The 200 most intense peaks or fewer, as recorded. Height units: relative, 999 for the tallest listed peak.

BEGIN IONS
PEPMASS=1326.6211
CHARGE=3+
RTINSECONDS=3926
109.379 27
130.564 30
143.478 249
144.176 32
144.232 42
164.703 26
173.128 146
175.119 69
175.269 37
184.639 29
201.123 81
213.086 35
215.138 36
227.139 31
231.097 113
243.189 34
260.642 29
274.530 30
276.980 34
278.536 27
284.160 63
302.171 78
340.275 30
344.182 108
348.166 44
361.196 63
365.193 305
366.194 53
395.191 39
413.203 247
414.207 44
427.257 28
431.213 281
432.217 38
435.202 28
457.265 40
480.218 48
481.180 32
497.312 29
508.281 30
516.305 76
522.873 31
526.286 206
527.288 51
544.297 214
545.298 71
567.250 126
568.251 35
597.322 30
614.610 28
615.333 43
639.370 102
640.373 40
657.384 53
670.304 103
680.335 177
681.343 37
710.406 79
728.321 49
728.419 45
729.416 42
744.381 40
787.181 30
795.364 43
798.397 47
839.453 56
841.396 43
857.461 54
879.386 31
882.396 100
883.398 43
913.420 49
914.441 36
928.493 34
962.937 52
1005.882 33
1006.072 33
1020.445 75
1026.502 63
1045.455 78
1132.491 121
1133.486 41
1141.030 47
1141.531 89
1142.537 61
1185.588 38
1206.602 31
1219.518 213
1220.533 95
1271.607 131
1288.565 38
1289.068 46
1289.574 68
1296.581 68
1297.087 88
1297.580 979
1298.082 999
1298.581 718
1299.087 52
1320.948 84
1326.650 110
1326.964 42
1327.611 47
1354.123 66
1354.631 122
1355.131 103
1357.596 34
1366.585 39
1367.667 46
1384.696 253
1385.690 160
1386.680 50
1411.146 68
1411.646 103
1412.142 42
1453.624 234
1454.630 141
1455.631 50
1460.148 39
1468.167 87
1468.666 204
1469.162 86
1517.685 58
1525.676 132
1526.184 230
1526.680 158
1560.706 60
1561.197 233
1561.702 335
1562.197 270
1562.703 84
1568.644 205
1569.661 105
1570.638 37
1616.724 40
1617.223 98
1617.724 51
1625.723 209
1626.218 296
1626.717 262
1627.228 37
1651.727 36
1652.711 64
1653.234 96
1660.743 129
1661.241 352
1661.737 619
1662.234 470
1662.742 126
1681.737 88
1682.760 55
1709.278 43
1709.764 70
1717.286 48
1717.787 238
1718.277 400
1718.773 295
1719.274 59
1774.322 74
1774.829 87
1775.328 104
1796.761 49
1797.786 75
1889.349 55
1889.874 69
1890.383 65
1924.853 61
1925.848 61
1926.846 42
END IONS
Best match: SITEIIAEADNNIPSEQIDKDIDSFSSYSDISDW(kyn)R, probability 90%
Share of listed intensity explained: 83%
Protein: Condensin complex subunit 1 (dpy-28, Q9U2M1)
Taxon: Caenorhabditis elegans
Precursor neutral mass: 3976.841 Da
Order not fixed by the main ion series: S1-I2, P14-I18
Fragment assignments: a2 (173.128); y1 (175.119); b2 (201.123); int. TE-H2O (213.086); int. IT (215.138); int. TE (231.097); b3-H2O (284.160); b3 (302.171); int. ITE (344.182); y2-NH3 (348.166); y2 (365.193); y2 M+1 (366.194); b4-H2O (413.203); b4-H2O M+1 (414.207); int. EIIA (427.257); b4 (431.213); b4 M+1 (432.217); int. ITEI (457.265); y3 (480.218); a5 (516.305); b5-H2O (526.286); b5-H2O M+1 (527.288); b5 (544.297); b5 M+1 (545.298); y4 (567.250); y4 M+1 (568.251); b6-H2O (639.370); b6-H2O M+1 (640.373); b6 (657.384); int. PSEQID (670.304); y5 (680.335); y5 M+1 (681.343); b7-H2O (710.406); b7 (728.419); b7 M+1 (729.416); y6 (795.364); b8-H2O (839.453); b8 (857.461); y7 (882.396); y7 M+1 (883.398); b9 (928.493); y16^2 (962.937); y17^2 (1020.445); y8 (1045.455); y9 (1132.491); y9 M+1 (1133.486); y10 (1219.518); b12 (1271.607); y22-H2O^2 (1288.565); y22-H2O^2 M+1 (1289.068); y22-H2O^2 M+2 (1289.574); y22^2 (1297.580); y22^2 M+1 (1298.082); y22^2 M+2 (1298.581); y22^2 M+3 (1299.087); precursor-NH3^3 (1320.948); y23^2 (1354.123); y23^2 M+1 (1354.631); y23^2 M+2 (1355.131); y11 (1366.585); b13-NH3 (1367.667); b13 (1384.696); b13 M+1 (1385.690); y24^2 (1411.146); y24^2 M+1 (1411.646); y24^2 M+2 (1412.142); y12 (1453.624); y12 M+1 (1454.630); y12 M+2 (1455.631); y25^2 (1468.167); y25^2 M+1 (1468.666); y25^2 M+2 (1469.162); y26^2 (1525.676); y26^2 M+1 (1526.184); y26^2 M+2 (1526.680); y27^2 (1561.197); y27^2 M+1 (1561.702); y27^2 M+2 (1562.197); y27^2 M+3 (1562.703); y13 (1568.644); y13 M+1 (1569.661); y28-H2O^2 (1616.724); y28-H2O^2 M+1 (1617.223); y28-H2O^2 M+2 (1617.724); y28^2 (1625.723); y28^2 M+1 (1626.218); y28^2 M+2 (1626.717); y28^2 M+3 (1627.228); y29-NH3^2 (1652.711); y29^2 (1661.241); y29^2 M+1 (1661.737); y29^2 M+2 (1662.234); y29^2 M+3 (1662.742); y14 (1681.737); y30-NH3^2 (1709.278); y30^2 (1717.787); y30^2 M+1 (1718.277); y30^2 M+2 (1718.773); y30^2 M+3 (1719.274); y31^2 (1774.322); y31^2 M+1 (1774.829); y31^2 M+2 (1775.328); y15 (1796.761); y33^2 (1889.349); y16 (1924.853); y16 M+1 (1925.848); y16 M+2 (1926.846)

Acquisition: The sample is from Caenorhabditis elegans. Experimental condition: treatment: BS3 cross-linking; dose: 0.5 mM BS3; extract: in-gel trypsin digest of cross-linked bands. Protease: trypsin. Recorded on Orbitrap Ascend.